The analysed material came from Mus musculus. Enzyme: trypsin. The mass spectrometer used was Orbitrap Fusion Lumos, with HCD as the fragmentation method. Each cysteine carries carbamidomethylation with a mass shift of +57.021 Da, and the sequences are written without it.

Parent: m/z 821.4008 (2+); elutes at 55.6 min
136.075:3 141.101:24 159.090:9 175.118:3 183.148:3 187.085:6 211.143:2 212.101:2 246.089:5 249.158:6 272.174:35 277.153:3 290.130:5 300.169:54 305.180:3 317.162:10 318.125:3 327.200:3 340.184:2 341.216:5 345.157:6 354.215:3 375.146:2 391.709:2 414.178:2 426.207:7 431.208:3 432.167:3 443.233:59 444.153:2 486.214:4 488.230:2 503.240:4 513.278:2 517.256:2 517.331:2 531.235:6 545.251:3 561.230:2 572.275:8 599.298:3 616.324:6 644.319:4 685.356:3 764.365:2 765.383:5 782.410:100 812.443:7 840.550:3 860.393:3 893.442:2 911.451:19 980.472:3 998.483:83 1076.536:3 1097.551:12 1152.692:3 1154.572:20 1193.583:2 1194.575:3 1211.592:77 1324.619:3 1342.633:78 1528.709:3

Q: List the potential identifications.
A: IWMGGVSEPLEPNGR, 99%

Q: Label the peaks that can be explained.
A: 159.090 -> Imm-W | 175.118 -> y1 | 183.148 -> int. PL-CO | 211.143 -> int. PL | 212.101 -> int. PN | 246.089 -> int. MGG | 272.174 -> a2 | 290.130 -> int. WM-CO | 300.169 -> b2 | 318.125 -> int. WM | 340.184 -> int. EPL | 345.157 -> int. MGGV | 375.146 -> int. WMG | 391.709 -> y7++ | 426.207 -> y4-NH3 | 431.208 -> b3 | 432.167 -> int. WMGG | 443.233 -> y4 | 488.230 -> b4 | 517.256 -> a5 | 545.251 -> b5 | 572.275 -> y5 | 616.324 -> a6 | 644.319 -> b6 | 685.356 -> y6 | 765.383 -> y7-NH3 | 782.410 -> y7 | 860.393 -> b8 | 893.442 -> y8-H2O | 911.451 -> y8 | 980.472 -> y9-H2O | 998.483 -> y9 | 1097.551 -> y10 | 1154.572 -> y11 | 1193.583 -> y12-H2O | 1194.575 -> y12-NH3 | 1211.592 -> y12 | 1324.619 -> y13-H2O | 1342.633 -> y13 | 1528.709 -> y14

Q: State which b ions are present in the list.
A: b2, b3, b4, b5, b6 and b8.

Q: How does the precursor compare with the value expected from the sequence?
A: That is an error of -6.7 ppm, since the calculated m/z is 821.4063.

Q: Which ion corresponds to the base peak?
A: The peak at m/z 782.410 belongs to y7, i.e. the last 7 residues (PLEPNGR), charge 1+.

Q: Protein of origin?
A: Myeloperoxidase (Mpo, P11247), residues 616 to 630.